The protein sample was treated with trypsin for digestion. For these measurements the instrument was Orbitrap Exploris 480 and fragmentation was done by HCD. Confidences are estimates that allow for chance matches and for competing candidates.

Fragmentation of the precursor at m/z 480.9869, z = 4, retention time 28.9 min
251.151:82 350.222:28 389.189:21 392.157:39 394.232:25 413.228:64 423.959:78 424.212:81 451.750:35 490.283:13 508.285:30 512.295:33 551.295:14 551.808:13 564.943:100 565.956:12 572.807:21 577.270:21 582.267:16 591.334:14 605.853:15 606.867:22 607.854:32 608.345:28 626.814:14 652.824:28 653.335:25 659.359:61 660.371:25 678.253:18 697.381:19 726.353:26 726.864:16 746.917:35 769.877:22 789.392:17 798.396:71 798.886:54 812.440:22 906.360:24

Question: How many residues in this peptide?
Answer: 16 residues in total.

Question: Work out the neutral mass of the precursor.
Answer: Multiplying (m/z − 1.00728) by 4 gives a neutral mass of 1919.918 Da.

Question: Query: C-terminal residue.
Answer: That is arginine (R).

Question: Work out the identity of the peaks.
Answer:
413.228 y3 +THR
512.295 y4 +V
659.359 y5 +F
394.232 y6^2+ +K
451.750 y7^2+ +D
508.285 y8^2+ +L
572.807 y9^2+ +E
652.824 y10^2+ +C(cam)
726.353 y11^2+ +F
769.877 y12^2+ +S
798.396 y13^2+ +G
564.943 y14^3+ +P
423.959 y14^4+
906.360 b8
789.392 y13-H2O^2+
678.253 int(PGSFC(cam)E)
424.212 y14^4+ M+1

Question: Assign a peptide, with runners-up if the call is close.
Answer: LDPGSFC(cam)ELDKFVTHR - confident, 99%